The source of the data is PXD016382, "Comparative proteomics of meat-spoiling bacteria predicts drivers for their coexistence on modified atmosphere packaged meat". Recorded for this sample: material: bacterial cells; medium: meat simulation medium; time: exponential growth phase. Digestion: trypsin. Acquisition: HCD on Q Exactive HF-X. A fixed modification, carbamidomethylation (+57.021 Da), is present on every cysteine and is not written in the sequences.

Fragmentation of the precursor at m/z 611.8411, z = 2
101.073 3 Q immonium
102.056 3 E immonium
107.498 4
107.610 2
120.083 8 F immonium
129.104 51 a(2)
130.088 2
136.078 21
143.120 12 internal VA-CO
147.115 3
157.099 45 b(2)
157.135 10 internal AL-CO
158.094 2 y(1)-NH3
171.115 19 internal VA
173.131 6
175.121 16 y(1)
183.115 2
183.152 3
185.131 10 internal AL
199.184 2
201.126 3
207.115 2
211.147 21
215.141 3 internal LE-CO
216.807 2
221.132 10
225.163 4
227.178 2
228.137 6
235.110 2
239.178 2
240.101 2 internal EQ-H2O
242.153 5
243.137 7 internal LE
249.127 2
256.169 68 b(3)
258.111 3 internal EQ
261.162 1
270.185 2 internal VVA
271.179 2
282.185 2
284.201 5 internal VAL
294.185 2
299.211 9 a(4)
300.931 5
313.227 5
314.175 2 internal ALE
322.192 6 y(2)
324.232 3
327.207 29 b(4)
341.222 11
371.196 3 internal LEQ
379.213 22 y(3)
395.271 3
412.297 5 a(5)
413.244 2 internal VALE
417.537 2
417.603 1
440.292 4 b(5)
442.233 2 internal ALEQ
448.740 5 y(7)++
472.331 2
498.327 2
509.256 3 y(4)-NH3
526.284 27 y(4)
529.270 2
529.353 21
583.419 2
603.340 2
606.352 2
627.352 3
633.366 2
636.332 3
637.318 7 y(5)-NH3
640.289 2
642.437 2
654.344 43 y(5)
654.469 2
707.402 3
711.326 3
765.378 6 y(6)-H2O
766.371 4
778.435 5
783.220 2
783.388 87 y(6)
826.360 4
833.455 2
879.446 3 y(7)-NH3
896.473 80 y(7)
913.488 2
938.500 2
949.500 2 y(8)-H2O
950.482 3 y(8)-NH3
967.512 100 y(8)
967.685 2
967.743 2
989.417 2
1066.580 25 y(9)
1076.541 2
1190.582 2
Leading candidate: GVVALEQFGFR
Confidence: 99%
Runners-up: -
Mods: none
Formula: C57H87N15O15
Precursor mass error: +13.9 ppm
Protein match: Pyrroline-5-carboxylate reductase (proC, A0AAW9JUV1)
Location: 244-254
Order not fixed by the main ion series: G1-V2